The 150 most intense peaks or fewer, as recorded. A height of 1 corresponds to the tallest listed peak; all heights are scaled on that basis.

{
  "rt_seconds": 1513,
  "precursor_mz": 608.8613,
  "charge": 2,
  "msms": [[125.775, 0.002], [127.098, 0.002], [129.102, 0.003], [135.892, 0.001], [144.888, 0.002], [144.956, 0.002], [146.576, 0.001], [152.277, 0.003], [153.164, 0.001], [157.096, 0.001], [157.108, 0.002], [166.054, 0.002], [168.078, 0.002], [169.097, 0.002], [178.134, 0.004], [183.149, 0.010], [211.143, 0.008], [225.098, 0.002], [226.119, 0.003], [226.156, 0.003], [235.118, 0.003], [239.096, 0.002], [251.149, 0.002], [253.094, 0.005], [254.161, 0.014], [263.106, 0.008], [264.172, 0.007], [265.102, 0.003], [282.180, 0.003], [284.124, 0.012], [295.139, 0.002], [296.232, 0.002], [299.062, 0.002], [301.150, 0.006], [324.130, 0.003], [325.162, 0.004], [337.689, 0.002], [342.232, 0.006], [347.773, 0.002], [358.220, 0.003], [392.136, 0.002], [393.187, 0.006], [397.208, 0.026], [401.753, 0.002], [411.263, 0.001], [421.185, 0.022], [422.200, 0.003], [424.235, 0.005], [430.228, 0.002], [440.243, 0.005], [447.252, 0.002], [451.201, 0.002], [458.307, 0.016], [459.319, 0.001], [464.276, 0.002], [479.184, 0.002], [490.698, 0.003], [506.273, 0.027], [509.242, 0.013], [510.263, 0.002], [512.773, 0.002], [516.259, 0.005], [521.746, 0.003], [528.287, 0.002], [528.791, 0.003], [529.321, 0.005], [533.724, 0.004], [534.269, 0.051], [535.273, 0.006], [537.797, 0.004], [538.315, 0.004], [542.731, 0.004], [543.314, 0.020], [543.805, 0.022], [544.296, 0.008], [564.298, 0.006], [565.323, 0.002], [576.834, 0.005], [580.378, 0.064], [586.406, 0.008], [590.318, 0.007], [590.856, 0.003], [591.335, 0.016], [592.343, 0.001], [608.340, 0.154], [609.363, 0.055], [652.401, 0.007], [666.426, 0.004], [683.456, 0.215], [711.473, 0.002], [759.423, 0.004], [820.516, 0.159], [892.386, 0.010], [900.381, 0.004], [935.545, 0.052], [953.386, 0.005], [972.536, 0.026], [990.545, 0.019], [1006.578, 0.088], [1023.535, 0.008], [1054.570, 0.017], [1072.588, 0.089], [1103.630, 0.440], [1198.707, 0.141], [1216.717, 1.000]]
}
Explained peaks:
458.307	y4
586.406	y5 +K
683.456	y6 +P
342.232	y6++
820.516	y7 +H
935.545	y8 +D
1006.578	y9 +A
1103.630	y10 +P
211.143	b2 +LP
282.180	b3 +A
397.208	b4 +D
534.269	b5 +H
972.536	b9
543.314	b10++ +L
666.426	y6-NH3
543.805	y10-NH3++
264.172	b3-H2O
516.259	b5-H2O
183.149	a2
506.273	a5
1216.717	p
169.097	int. PA
225.098	int. DH-CO
226.156	int. PK
235.118	int. HP
253.094	int. DH
284.124	int. PAD
324.130	int. ADH
421.185	int. PADH
535.273	b5 isotope
Putative peptide: LPADHPKGRLL, near certain
Modifications: none | Molecular formula: C55H93N17O14 | Mass error: -0.6 ppm | Matched intensity: 74% | Bonds covered: 9 of 10 | Species: Homo sapiens

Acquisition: Organism: Homo sapiens. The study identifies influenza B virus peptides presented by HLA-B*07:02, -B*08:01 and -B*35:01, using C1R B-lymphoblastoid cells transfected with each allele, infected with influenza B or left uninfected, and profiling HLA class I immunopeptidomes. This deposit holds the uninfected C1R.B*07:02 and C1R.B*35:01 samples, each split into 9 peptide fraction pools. Recorded for this sample: strain: C1R.B*07:02; material: B-lymphoblastoid cells; genotype: transfected with HLA-B*07:02; treatment: uninfected; extract: HLA class I peptides immunopurified with W6/32 antibody; fraction: pool 4. The peptides were analyzed without enzymatic digestion. Note that the instrument was Q Exactive.